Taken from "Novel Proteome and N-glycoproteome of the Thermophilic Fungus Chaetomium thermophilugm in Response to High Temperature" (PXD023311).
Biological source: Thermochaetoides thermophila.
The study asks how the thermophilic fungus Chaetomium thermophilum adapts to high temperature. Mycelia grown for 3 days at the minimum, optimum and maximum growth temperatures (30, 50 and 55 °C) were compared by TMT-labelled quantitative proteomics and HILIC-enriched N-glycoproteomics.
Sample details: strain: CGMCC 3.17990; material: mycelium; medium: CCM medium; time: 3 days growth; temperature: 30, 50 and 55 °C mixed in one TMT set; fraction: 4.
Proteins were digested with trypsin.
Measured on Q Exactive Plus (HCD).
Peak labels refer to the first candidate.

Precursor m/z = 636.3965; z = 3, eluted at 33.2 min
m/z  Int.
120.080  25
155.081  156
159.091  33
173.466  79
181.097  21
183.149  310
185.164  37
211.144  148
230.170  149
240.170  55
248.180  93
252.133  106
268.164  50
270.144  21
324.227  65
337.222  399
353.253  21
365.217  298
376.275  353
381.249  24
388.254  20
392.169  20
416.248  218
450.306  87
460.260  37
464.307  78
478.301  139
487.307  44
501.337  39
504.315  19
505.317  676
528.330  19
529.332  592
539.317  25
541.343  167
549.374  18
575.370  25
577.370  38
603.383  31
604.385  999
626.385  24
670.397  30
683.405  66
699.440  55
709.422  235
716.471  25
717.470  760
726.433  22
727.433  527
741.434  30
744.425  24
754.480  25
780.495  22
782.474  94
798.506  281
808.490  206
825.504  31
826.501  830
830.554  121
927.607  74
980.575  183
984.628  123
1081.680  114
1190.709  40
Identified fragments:
y1 +K(+229.16)	376.275
y2 +E	505.317
y3 +V	604.385
y4 +I	717.470
y5 +I	830.554
y6 +P	927.607
y6²⁺	464.307
y7 +G	984.628
y8 +P	1081.680
y8²⁺	541.343
b1 +(+229.16)-W	416.248
b2 +L	529.332
b3 +P	626.385
b4 +T	727.433
b5 +V	826.501
b7 +PG	980.575
b9 +PI	1190.709
y2-H2O	487.307
b4-H2O	709.422
b5-H2O	808.490
a1	388.254
a2	501.337
a4	699.440
a5	798.506
int PG	155.081
int LP-CO	183.149
int LP	211.144
int PGP	252.133
int GPI	268.164
int PII	324.227
int PGPI	365.217
int GPII	381.249
int PGPII	478.301
int PGPIIV	577.370
W immonium	159.091
tag ion	230.170
Putative peptide: (+229.16)-WLPTVPGPIIVEK(+229.16) (very high)
Molecular formula: C87[13C]8H153N17[15N]2O21
Theoretical neutral mass: 1906.1698 Da
Error: -1.1 ppm
Matched intensity: 86%
Source protein: Putative paired amphipathic helix protein (CTHT_0054930, G0SBV5)
Position in protein: 1325-1337
Protein's organism: Chaetomium thermophilum
Residues whose order the peaks leave open: none